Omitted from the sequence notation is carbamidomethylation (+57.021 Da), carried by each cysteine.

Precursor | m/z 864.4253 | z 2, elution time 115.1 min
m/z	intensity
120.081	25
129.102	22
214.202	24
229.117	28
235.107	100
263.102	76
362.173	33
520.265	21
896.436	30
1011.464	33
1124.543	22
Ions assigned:
  120.08 imm(F)
  129.10 y1-H2O
  229.12 int VE
  235.11 a2
  263.10 b2
  362.17 b3
  896.44 y8
  1011.46 y9
  1124.54 y10
Possible sequences:
1. DFVELLDSGVYDDLK - fairly high, 90%
Mods: none
Chemical formula: C78H118N16O28
Precursor mass error: +3.4 ppm
Bond coverage: 5 of 14
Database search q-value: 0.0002

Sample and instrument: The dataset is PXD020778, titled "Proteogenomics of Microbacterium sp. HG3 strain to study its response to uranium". In terms of species, the sample is from Microbacterium sp. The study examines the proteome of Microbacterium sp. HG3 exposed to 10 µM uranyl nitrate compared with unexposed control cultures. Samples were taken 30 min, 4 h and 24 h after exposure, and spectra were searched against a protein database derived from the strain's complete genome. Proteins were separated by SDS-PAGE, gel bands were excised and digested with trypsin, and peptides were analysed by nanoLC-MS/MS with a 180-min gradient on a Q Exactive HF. Sample conditions: strain: HG3. Digestion: trypsin. Acquisition instrument: Q Exactive HF.